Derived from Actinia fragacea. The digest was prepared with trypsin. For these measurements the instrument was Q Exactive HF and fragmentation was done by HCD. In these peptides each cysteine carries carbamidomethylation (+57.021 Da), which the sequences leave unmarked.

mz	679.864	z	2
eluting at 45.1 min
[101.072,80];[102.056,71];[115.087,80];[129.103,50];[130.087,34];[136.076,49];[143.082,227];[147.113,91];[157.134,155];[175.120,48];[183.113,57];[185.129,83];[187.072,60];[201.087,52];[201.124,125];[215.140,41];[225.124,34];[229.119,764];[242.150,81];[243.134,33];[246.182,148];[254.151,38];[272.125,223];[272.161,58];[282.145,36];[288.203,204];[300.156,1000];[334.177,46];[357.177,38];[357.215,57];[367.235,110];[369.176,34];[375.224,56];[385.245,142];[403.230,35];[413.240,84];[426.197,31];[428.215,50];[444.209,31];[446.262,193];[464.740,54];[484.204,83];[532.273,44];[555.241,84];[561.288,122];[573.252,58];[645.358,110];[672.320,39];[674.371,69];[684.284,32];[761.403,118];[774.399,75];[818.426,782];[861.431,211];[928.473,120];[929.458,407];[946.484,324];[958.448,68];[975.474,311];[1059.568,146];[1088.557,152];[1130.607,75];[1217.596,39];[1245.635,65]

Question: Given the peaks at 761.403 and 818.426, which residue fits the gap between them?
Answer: Observed 57.023, residue mass 57.021, matched to glycine (G).

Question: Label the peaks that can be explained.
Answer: imm Q (101.072), imm E (102.056), y1-H2O (129.103), y1-NH3 (130.087), y1 (147.113), int. AL-CO (157.134), int. AL (185.129), int. DA (187.072), int. AE (201.087), a2 (201.124), b2 (229.119), int. LQ (242.150), y2 (246.182), a3 (272.161), b3-H2O (282.145), b3 (300.156), y3-H2O (357.215), y3 (375.224), a4 (385.245), b4 (413.240), int. DALQ (428.215), y4 (446.262), y9-H2O²⁺ (464.740), y5 (561.288), y6 (674.371), y7 (761.403), y8 (818.426), y9-H2O (928.473), y9-NH3 (929.458), y9 (946.484), y10 (1059.568), y11 (1130.607), y12 (1245.635)

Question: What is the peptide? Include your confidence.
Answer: LDALQGSLDAEVK
ID confidence: 99%